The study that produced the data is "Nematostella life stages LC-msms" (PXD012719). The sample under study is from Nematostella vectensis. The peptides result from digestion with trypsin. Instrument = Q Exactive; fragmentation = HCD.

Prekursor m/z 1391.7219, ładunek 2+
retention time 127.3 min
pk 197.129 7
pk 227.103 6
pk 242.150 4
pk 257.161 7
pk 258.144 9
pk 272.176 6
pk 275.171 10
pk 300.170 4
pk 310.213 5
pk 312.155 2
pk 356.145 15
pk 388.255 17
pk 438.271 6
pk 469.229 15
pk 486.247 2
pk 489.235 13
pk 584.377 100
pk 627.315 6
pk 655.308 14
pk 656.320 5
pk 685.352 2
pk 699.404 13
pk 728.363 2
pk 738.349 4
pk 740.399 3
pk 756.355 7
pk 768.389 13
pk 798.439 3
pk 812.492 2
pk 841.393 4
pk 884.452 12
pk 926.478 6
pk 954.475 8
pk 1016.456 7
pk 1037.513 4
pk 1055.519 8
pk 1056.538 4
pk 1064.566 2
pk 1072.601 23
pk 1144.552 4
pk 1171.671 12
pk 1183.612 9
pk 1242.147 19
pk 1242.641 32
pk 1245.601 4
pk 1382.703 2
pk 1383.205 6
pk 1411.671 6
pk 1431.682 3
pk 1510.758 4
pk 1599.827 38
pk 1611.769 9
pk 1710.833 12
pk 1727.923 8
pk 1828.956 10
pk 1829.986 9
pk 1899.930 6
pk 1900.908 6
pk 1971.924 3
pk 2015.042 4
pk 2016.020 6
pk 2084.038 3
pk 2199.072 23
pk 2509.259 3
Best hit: WLPEELWTKPSEDVPYLDPVIQK (near certain)
PTMs: none
Chemical formula: C132H196N28O38
Theoretical neutral mass: 2781.4265 Da
Mass error: +1.0 ppm
Explained intensity: 85%
Bond coverage: 13 of 22
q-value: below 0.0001
Protein: Cytochrome b-c1 complex subunit 7 (NEMVEDRAFT_v1g170417, A7SGK8)
Assignments:
mz,ion
197.13,int VP
227.10,int PE
242.15,int IQ
257.16,y2-H2O+
258.14,y2-NH3+
272.18,a2+
275.17,y2+
300.17,b2+
310.21,int PVI
312.16,int DVP
356.15,int PEE
388.26,y3+
438.27,int PVIQ
469.23,int LPEE
489.24,int PYLD
584.38,y5+
627.32,a5+
655.31,b5+
685.35,int PYLDPV
699.40,y6+
740.40,a6+
756.36,int PEELWT
768.39,b6+
812.49,y7+
926.48,a7+
954.48,b7+
1037.51,b8-H2O+
1055.52,b8+
1064.57,y18++
1072.60,y9+
1171.67,y10+
1183.61,b9+
1242.15,y21++
1242.64,y21++ isotope
1382.70,prec-H2O++
1383.21,prec-NH3++
1599.83,y14+
1611.77,b13+
1710.83,b14+
1727.92,y15+
1828.96,y16+
2015.04,y17+
2084.04,b17+
2199.07,b18+